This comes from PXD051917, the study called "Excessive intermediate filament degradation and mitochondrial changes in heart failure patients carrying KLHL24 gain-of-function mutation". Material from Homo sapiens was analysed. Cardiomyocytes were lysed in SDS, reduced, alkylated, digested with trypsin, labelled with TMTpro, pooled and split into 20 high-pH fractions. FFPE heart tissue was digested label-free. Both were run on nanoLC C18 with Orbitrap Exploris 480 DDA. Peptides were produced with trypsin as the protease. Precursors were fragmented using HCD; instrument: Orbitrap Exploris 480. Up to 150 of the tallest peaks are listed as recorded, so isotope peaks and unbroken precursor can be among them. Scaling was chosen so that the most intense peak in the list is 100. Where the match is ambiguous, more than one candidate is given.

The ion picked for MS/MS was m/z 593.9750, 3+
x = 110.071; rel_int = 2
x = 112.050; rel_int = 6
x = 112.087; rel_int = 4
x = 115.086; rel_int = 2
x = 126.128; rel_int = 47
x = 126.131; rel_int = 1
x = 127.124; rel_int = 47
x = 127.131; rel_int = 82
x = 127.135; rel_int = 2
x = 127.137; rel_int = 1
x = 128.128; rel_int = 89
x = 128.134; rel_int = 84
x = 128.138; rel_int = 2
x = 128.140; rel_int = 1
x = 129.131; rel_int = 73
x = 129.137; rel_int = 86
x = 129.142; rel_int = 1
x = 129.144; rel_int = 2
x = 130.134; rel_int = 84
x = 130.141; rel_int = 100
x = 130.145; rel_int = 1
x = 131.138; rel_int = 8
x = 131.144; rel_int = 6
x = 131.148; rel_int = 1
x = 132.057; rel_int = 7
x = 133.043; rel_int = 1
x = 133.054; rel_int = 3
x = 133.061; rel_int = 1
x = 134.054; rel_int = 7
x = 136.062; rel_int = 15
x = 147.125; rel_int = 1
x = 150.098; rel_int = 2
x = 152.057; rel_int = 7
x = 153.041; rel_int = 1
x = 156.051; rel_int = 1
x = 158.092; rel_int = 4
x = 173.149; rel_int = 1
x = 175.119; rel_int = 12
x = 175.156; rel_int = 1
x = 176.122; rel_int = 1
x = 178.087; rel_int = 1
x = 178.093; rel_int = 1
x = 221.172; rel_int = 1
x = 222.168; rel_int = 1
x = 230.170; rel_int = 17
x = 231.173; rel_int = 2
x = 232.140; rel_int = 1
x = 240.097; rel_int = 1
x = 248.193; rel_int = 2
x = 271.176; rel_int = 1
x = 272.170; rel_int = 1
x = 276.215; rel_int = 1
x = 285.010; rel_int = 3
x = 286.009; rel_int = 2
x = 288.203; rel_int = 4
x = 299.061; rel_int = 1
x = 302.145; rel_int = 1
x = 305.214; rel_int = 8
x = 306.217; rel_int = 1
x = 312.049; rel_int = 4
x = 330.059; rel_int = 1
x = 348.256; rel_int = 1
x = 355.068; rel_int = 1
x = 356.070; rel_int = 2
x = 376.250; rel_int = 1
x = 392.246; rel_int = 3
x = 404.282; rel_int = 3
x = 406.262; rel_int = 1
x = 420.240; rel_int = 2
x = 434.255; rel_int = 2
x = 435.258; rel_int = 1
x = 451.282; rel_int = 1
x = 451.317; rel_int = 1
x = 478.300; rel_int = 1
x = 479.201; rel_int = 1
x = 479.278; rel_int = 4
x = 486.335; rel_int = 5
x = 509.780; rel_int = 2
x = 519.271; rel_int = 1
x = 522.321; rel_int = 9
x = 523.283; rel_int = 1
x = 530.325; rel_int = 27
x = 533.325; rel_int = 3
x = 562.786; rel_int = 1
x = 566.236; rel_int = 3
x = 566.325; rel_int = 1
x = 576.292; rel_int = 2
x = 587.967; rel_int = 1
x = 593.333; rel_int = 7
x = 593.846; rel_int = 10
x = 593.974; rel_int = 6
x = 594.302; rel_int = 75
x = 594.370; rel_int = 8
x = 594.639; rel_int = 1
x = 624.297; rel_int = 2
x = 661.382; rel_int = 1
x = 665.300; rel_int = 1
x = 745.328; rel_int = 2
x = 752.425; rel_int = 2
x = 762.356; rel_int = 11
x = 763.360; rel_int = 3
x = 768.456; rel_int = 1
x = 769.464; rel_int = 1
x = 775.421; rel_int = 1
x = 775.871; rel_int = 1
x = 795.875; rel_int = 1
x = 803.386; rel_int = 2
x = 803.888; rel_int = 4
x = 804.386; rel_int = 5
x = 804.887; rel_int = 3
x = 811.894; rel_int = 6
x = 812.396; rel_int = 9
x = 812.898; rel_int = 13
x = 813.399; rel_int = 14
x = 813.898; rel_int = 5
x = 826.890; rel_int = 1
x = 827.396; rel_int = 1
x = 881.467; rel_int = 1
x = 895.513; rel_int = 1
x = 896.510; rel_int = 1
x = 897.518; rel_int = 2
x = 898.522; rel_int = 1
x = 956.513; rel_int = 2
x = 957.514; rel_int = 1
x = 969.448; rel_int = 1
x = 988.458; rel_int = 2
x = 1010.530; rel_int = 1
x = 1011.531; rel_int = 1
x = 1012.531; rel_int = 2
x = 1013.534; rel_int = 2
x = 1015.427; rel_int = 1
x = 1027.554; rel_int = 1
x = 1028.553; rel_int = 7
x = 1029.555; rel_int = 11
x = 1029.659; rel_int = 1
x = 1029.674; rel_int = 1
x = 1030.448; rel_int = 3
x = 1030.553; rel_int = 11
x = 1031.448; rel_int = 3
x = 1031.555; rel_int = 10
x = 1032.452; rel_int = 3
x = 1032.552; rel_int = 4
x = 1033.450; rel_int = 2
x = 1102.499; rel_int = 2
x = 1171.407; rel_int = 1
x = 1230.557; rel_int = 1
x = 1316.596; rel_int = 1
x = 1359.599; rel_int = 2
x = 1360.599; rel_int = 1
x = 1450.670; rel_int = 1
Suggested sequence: [TMTpro]-VEQNSRPVSC[Carbamidomethyl]SGR
Probability correct: 99%
Other candidates: none in contention
PTMs: a TMTpro tag on the N-terminus and carbamidomethylation on C10; Theoretical neutral mass: 1778.9018 Da; Explained intensity: 66%; Protein: Actin nucleation-promoting factor WASL (WASL, O00401); Residues: 422-434; Organism: Homo sapiens; Observed mass: 1778.903 Da; Order taken from the database: S5-R6, C10-S11
Fragment annotation: 112.087 Imm-R-17, 126.128 reporter, 126.131 reporter, 127.124 reporter, 127.131 reporter, 127.135 reporter, 127.137 reporter, 128.128 reporter, 128.134 reporter, 128.138 reporter, 128.140 reporter, 129.131 reporter, 129.137 reporter, 129.142 reporter, 129.144 reporter, 130.134 reporter, 130.141 reporter, 130.145 reporter, 131.138 reporter, 131.144 reporter, 131.148 reporter, 133.043 Imm-C(cam), 158.092 y1-17, 175.119 y1, 176.122 y1 13C, 232.140 y2, 302.145 y3-17, 305.214 cleaved tag, 306.217 cleaved tag 13C, 404.282 b1, 479.201 y4, 509.780 b6(2+), 533.325 b2, 566.236 y5, 587.967 parent-18(3+), 593.974 parent(3+), 624.297 y11(2+), 661.382 b3, 665.300 y6, 745.328 y7-17, 762.356 y7, 763.360 y7 13C, 775.421 b4, 988.458 y9-17, 1102.499 y10-17, 1230.557 y11-17, 1359.599 y12-17, 1360.599 y12-17 13C